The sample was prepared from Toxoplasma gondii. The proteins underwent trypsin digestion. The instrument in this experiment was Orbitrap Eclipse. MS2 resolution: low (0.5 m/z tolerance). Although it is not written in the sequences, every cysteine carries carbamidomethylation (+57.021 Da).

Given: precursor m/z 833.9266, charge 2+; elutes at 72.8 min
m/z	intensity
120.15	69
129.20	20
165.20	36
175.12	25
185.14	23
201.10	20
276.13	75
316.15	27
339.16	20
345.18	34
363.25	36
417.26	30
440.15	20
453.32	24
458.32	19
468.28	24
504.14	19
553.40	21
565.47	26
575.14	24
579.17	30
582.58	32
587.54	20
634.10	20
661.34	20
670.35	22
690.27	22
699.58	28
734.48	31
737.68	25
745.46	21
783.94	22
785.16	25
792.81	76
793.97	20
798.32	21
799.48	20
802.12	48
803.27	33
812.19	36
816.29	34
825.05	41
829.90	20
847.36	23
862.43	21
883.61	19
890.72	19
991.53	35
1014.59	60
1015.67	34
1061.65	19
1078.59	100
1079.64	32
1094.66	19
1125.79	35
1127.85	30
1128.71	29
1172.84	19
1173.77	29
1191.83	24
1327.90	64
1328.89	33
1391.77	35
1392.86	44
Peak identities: 175.12 [y1], 417.26 [y3], 734.48 [y6], 862.43 [y7], 991.53 [y8], 1078.59 [y9], 1391.77 [y12], 276.13 [b2], 363.25 [b3], 1061.65 [y9-NH3], 345.18 [b3-H2O], 458.32 [b4-H2O], 587.54 [y5 or y10-H2O++], 825.05 [prec-H2O++], 1079.64 [y9 iso1]
Possible sequences:
  FQSLLSEQM(+15.99)GILER (99%)
Formula: C72H119N19O24S; Calculated mass: 1665.8396 Da; Precursor mass error: -0.6 ppm; Matched intensity: 28%; Bond coverage: 8 of 13; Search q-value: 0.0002; Source protein: Arginyl-tRNA synthetase (TGME49_270690, S8GIW4); Neutral mass: 1665.839 Da